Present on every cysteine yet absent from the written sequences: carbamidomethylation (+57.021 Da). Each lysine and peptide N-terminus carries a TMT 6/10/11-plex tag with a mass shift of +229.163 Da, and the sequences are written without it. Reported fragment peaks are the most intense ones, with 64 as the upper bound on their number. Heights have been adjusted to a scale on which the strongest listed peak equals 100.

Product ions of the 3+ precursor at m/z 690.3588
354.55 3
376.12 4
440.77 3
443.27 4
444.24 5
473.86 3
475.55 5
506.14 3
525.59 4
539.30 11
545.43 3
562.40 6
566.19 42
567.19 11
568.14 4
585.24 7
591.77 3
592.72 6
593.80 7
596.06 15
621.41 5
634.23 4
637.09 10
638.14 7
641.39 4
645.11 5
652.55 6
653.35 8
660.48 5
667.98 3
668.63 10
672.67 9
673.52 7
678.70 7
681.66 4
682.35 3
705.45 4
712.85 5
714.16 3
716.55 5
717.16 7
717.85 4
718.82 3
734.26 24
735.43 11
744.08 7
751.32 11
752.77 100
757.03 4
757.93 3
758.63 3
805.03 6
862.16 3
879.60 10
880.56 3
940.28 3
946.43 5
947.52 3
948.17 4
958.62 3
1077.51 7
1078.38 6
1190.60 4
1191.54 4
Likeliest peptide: FMILPDMLQNAPM(+15.99)FR
Probability: 99%
Other candidates: none
Precursor error: +1.7 ppm
Bond coverage: 8 of 14
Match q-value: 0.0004
Protein match: Small nuclear ribonucleoprotein Sm D3 (PAPYR_3121, A0ABQ8UPX6)
Position in protein: 70-84
Precursor neutral mass: 2068.055 Da
Fragment assignments:
539.30  b7++
562.40  y9++
566.19  y4+
567.19  y4+ iso1
596.06  b8++
621.41  b3+
637.09  y5+
668.63  y11++
734.26  b4+ or y6-NH3+
751.32  y6+
752.77  b11++
879.60  y7+
880.56  y7+ iso1
946.43  b6+
947.52  b6+ iso1
1077.51  b7+
1078.38  b7+ iso1
1190.60  b8+

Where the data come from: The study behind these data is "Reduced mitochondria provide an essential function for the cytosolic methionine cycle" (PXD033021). Organism: Paratrimastix pyriformis. Recorded for this sample: material: cells; tmt channels: differential centrifugation subcellular fractions (LOPIT). Enzymatic digestion was performed using trypsin. Mass spectrometer: Orbitrap Fusion. Fragmentation method: CID. Low-resolution MS/MS; allow 0.5 m/z on fragment masses.